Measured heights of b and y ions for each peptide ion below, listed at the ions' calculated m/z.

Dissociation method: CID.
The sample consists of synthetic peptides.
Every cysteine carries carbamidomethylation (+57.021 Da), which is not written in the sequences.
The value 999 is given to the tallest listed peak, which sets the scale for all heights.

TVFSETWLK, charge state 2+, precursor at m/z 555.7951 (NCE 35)
201.123 = 190 b2+
348.192 = 30 b3+
446.276 = 30 y3+
455.737 = 130 y7++
547.324 = 50 y4+
676.366 = 30 y5+
763.398 = 110 y6+
910.467 = 999 y7+
964.477 = 20 b8+

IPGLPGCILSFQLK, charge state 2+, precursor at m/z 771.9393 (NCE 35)
268.166 = 110 b3+
381.250 = 110 b4+
535.324 = 20 y4+
581.818 = 190 y10++
622.356 = 50 y5+
638.360 = 20 y11++
695.354 = 10 b7+
715.397 = 480 y13++
735.440 = 50 y6+
808.439 = 30 b8+
848.524 = 20 y7+
921.523 = 30 b9+
1008.555 = 30 y8+
1065.576 = 40 y9+
1155.623 = 20 b11+
1162.629 = 999 y10+
1283.682 = 30 b12+
1332.734 = 70 y12+
1396.766 = 20 b13+

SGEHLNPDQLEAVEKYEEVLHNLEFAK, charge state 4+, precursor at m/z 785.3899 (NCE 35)
324.515 = 30 y8+++
357.538 = 10 y9+++
365.218 = 150 y3+
368.175 = 10 b7++
411.162 = 110 b4+
425.688 = 80 b8++
429.727 = 180 y7++
486.269 = 90 y8++
489.717 = 190 b9++
494.261 = 80 y4+
524.246 = 290 b5+
535.803 = 110 y9++
540.619 = 130 y13+++
546.259 = 210 b10++
549.937 = 40 b15+++
583.633 = 50 y14+++
600.325 = 100 y10++
607.345 = 100 y5+
610.781 = 160 b11++
616.656 = 80 y15+++
638.289 = 659 b6+
640.335 = 290 y16+++
646.299 = 170 b12++
647.306 = 40 b17+++
664.846 = 50 y11++
683.349 = 100 y17+++
690.320 = 20 b18+++
695.833 = 60 b13++
721.388 = 569 y6+
723.343 = 50 b19+++
735.342 = 20 b7+
746.378 = 320 y12++
760.355 = 80 b14++
761.038 = 40 b20+++
763.730 = 160 y19+++
802.073 = 70 y20+++
806.724 = 40 b21+++
810.425 = 280 y13++
824.402 = 30 b15++
834.423 = 999 y21+++
844.738 = 230 b22+++
850.369 = 210 b8+
858.447 = 519 y7+
872.438 = 789 y22+++
874.946 = 440 y14++
882.433 = 110 b23+++
905.934 = 40 b16++
910.132 = 230 y23+++
924.481 = 410 y15++
925.447 = 420 b24+++
955.819 = 120 y24+++
959.999 = 829 y16++
970.455 = 160 b17++
971.531 = 240 y8+
974.470 = 90 b25+++
978.428 = 360 b9+
998.833 = 120 y25+++
1017.840 = 20 y26+++
1024.520 = 829 y17++
1034.977 = 440 b18++
1070.599 = 90 y9+
1081.062 = 430 y18++
1084.511 = 280 b19++
1091.512 = 140 b10+
1141.053 = 190 b20++
1145.092 = 130 y19++
1199.642 = 70 y10+
1202.605 = 50 y20++
1209.582 = 20 b21++
1220.554 = 120 b11+
1251.132 = 120 y21++
1291.591 = 90 b12+
1308.153 = 30 y22++
1328.684 = 40 y11+
1390.660 = 100 b13+
1491.748 = 40 y12+
1519.702 = 70 b14+

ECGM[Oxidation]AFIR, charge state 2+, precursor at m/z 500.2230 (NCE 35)
175.119 = 669 y1+
288.203 = 999 y2+
290.081 = 100 b2+
327.176 = 10 y5++
355.686 = 120 y6++
435.271 = 739 y3+
494.137 = 10 b4+
506.309 = 869 y4+
565.174 = 20 b5+
653.344 = 70 y5+
710.365 = 599 y6+
712.243 = 100 b6+
825.327 = 80 b7+